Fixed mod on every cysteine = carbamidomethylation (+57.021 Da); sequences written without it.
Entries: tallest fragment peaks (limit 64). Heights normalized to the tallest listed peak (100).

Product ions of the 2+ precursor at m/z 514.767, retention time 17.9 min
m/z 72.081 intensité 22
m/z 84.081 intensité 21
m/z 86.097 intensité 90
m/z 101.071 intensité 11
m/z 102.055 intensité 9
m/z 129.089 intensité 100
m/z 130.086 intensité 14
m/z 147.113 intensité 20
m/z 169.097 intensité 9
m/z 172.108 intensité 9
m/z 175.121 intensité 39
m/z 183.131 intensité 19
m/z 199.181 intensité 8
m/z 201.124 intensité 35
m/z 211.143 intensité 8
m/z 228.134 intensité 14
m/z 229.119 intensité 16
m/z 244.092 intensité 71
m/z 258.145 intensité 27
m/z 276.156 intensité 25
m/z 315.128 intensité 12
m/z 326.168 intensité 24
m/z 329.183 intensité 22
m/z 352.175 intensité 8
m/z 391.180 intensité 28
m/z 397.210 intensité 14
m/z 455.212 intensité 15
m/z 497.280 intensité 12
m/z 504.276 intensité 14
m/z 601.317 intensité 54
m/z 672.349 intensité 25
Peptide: AGDIAPIDEK
Reliability: 0.99
Modifications: none
Chemical formula: C44H73N11O17
Calculated mass: 1027.5186 Da
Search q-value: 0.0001
Protein: P-type Ca(2+) transporter (SPD_1383, A0A0H2ZP05)
Organism: Streptococcus pneumoniae
Ions assigned:
ion	m/z
y1	147.113
y2	276.156
y3	391.180
y4	504.276
y5	601.317
y6	672.349
b3	244.092
y1-NH3	130.086
y2-H2O	258.145
a2	101.071
int(AP)	169.097
int(DI-CO)	201.124
int(PI)	211.143
int(DI)	229.119
int(PID)	326.168
int(DIAP)	397.210
int(PIDE)	455.212
immonium K-NH3	84.081
immonium L/I	86.097
immonium E	102.055

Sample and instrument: The study covers Streptococcus pneumoniae TIGR4 and Streptococcus pneumoniae D39. Sample details: strain: TIGR4; genotype: wild type; material: cell lysate; extract: size-exclusion fractions 4-5, >10 kDa, SDS-PAGE band. Digestion protease: trypsin. The instrument used was Q Exactive HF.